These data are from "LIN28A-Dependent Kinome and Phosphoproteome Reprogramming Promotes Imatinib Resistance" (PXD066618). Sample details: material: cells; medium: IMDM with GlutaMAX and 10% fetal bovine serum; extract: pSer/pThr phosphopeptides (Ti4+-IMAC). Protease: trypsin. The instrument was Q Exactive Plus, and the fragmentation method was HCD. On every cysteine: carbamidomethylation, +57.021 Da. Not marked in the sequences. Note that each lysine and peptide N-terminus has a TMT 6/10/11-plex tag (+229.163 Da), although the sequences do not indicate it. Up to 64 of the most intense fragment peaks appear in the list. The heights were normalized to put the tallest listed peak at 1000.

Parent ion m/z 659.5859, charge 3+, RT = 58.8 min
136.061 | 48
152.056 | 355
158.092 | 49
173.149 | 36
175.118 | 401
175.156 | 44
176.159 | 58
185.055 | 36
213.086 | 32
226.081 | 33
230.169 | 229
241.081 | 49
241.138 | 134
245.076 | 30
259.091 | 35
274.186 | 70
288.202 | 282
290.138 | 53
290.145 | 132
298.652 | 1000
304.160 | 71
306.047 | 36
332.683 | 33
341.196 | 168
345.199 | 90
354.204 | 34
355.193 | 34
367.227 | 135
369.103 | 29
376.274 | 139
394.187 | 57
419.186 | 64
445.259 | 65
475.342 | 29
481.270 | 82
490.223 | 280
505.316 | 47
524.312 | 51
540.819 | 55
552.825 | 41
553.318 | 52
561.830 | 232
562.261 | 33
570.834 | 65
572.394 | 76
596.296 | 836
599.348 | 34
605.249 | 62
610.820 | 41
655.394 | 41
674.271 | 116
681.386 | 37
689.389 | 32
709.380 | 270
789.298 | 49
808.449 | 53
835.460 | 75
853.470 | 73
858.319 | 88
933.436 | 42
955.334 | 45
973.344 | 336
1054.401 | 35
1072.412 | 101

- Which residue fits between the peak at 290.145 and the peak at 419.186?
  A residue mass of 129.043, that of glutamate (E), matches the observed gap of 129.041.

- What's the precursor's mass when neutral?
  The neutral mass is 1975.736 Da, from (m/z − 1.00728) × 3.

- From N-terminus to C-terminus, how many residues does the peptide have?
  Its length is 14 residues.

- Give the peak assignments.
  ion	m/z
y(1)	175.118
y(2)	290.145
y(3)	419.186
y(4)	490.223
y(5)	605.249
b(1)	367.227
b(2)	481.270
b(2)^2	241.138
b(3)	596.296
b(3)^2	298.652
b(4)	709.380
b(4)^2	355.193
b(5)	808.449
y(1)-NH3	158.092
y(6)-H3PO4	674.271
y(7)-H3PO4	789.298
b(3)-NH3^2	290.138
a(4)	681.386
internal-ED	245.076
cleaved tag	230.169

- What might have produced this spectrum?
  - HNDIVDS(ph)DS(ph)DAEDR	99%

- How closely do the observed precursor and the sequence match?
  The computed m/z is 659.5873; the error is therefore -2.1 ppm.

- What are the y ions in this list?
  y1, y2, y3, y4 and y5.

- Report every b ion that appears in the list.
  b1, b2, b3, b4 and b5.

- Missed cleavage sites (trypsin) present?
  Zero missed sites.